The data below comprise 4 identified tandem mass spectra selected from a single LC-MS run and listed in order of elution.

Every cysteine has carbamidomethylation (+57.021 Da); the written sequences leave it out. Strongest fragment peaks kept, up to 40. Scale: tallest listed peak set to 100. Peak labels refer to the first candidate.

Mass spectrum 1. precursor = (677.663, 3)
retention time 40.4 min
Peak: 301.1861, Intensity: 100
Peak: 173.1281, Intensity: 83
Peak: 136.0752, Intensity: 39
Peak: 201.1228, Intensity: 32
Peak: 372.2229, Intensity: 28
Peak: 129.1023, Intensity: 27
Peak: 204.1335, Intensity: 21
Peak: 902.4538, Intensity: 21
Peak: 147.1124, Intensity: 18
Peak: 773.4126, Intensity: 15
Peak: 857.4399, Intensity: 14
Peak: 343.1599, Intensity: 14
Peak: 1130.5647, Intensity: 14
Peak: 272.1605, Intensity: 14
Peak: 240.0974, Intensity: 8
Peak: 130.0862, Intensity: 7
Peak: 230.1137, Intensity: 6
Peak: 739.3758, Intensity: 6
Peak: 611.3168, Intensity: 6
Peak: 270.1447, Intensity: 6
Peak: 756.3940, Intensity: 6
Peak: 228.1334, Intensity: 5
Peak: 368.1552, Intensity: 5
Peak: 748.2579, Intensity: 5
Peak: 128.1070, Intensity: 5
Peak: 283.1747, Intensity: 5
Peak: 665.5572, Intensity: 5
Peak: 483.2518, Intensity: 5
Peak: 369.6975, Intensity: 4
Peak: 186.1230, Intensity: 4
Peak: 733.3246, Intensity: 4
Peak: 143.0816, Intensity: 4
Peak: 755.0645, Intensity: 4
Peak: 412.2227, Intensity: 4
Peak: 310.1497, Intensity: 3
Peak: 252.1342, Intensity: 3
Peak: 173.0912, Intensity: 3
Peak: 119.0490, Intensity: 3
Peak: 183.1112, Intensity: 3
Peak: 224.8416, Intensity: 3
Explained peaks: 147.11 y1, 204.13 y2, 301.19 y3, 372.22 y4, 756.39 y7, 857.44 y8, 201.12 b2, 272.16 b3, 129.10 y1-H2O, 130.09 y1-NH3, 186.12 y2-H2O, 283.17 y3-H2O, 483.25 y5-NH3, 611.32 y6-NH3, 739.38 y7-NH3, 183.11 b2-H2O, 173.13 a2, 143.08 AA internal, 230.11 TQ internal, 136.08 Y immonium
Likeliest peptide: TVAASSIYSMYTQQQAPGK (prob. 90%)
PTMs: none
Protein: Apoptosis-stimulating of p53 protein 2 (TP53BP2, Q13625)
Stretches of unproven order: T1-V2, A4-Y11

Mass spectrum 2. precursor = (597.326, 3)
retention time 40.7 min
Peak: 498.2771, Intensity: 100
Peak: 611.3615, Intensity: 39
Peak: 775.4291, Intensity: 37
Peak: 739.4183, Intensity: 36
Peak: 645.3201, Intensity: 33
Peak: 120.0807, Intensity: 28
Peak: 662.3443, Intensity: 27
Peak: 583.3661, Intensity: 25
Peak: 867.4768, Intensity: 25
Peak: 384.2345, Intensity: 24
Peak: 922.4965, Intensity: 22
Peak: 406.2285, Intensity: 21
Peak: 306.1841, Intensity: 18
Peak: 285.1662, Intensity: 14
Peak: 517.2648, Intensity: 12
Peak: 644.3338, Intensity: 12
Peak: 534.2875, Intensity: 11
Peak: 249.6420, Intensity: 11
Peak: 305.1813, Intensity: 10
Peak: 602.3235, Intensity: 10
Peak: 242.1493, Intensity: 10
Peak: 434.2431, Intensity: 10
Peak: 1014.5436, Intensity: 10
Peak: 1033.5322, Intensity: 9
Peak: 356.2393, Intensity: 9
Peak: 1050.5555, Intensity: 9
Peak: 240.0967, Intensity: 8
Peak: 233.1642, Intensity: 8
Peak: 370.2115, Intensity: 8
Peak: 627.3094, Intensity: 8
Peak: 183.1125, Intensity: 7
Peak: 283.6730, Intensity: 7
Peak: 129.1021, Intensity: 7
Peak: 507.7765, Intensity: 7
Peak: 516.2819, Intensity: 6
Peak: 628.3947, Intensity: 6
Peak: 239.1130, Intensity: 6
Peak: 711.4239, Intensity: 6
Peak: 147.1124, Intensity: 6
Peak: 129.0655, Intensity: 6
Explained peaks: 147.11 y1, 305.18 y3, 406.23 y4, 534.29 y5, 662.34 y6, 775.43 y7, 922.50 y8, 1050.56 y9, 285.17 b2, 384.23 b3, 498.28 b4, 249.64 b4²⁺, 611.36 b5, 306.18 b5²⁺, 739.42 b6, 370.21 b6²⁺, 867.48 b7, 434.24 b7²⁺, 1014.54 b8, 507.78 b8²⁺, 129.10 y1-H2O, 516.28 y5-H2O, 517.26 y5-NH3, 644.33 y6-H2O, 645.32 y6-NH3, 1033.53 y9-NH3, 356.24 a3, 583.37 a5, 711.42 a6, 242.15 LQ internal, 120.08 F immonium
Likeliest peptide: RQVNLQQFIQQTGTK as its M+1 isotope (prob. 90%)
PTMs: none
Protein: Ras association domain-containing protein 8 (RASSF8, Q8NHQ8)
Stretches of unproven order: R1-Q2, G13-T14

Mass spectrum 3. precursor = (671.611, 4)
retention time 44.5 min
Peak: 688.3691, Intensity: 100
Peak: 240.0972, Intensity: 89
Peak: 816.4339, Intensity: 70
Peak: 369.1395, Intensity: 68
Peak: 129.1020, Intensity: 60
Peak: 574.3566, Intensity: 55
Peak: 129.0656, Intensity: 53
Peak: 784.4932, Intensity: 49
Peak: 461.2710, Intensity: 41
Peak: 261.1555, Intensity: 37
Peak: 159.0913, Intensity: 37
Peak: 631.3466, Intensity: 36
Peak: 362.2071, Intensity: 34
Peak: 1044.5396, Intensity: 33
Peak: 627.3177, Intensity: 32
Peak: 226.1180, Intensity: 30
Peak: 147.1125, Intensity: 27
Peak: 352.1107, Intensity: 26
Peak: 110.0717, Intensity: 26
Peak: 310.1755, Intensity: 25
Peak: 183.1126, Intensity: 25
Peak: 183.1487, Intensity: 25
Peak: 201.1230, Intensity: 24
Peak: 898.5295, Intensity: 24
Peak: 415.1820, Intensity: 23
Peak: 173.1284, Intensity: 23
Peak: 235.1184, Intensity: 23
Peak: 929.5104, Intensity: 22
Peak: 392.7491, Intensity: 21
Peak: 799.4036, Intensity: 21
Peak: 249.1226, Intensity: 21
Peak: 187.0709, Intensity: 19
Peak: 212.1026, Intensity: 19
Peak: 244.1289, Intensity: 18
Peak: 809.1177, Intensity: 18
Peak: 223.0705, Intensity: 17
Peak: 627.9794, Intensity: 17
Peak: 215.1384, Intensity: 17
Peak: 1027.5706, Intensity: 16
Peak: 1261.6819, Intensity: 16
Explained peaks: 147.11 y1, 261.16 y2, 461.27 y4, 574.36 y5, 784.49 y7, 392.75 y7²⁺, 898.53 y8, 1027.57 y9, 1261.68 y11, 631.35 y11²⁺, 129.10 y1-H2O, 244.13 y2-NH3, 110.07 H immonium, 159.09 W immonium
Likeliest peptide: EKWRDTERHLAPHENPIISLNK (prob. 90%)
PTMs: none
Protein: Ras association domain-containing protein 8 (RASSF8, Q8NHQ8)
Stretches of unproven order: E1-A11, P12-H13, P16-I17, S19-L20
Another precursor seems to contribute: GEIDIQGQQSLR (2+), giving 187.07 b2, 415.18 b4, 688.37 y6, 816.43 y7, 929.51 y8, 1044.54 y9

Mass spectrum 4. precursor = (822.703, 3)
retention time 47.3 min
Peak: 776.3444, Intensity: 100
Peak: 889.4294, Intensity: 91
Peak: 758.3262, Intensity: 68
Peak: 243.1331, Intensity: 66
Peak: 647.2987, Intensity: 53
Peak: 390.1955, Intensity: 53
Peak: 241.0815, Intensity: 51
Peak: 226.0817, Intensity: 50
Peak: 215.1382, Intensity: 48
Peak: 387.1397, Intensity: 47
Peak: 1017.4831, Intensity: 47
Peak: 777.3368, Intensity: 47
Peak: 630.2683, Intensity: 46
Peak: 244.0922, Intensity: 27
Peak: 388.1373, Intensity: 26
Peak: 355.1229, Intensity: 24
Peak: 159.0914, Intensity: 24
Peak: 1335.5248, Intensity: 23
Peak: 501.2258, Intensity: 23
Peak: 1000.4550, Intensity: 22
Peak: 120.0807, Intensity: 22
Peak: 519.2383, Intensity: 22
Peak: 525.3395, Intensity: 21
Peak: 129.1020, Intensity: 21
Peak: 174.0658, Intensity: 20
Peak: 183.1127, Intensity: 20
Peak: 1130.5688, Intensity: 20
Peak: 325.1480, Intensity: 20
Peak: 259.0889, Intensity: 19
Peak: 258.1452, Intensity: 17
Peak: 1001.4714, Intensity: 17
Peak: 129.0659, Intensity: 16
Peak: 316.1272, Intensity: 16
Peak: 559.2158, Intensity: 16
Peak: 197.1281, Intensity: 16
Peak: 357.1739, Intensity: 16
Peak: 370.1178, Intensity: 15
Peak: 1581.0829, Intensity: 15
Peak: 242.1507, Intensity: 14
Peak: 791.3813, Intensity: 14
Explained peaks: 390.20 y3, 519.24 y4, 647.30 y5, 776.34 y6, 889.43 y7, 1017.48 y8, 1130.57 y9, 243.13 b2, 501.23 b4, 630.27 b5, 777.34 b6, 1335.52 b10, 129.10 y1-H2O, 258.15 y2-H2O, 758.33 y6-H2O, 1000.46 y8-NH3, 215.14 a2, 226.08 EN-H2O internal, 242.15 LQ internal, 244.09 EN internal, 316.13 WE internal, 357.17 NEL internal, 388.14 EEE internal, 559.22 WENE internal, 120.08 F immonium, 159.09 W immonium
Likeliest peptide: IEEEEFWENELQIEQENEK as its M+1 isotope (prob. 90%)
PTMs: none
Protein: Ras association domain-containing protein 8 (RASSF8, Q8NHQ8)
Stretches of unproven order: I1-E2, W7-E10, N17-K19

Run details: Organism of origin: Homo sapiens. MS/MS fragmentation: HCD.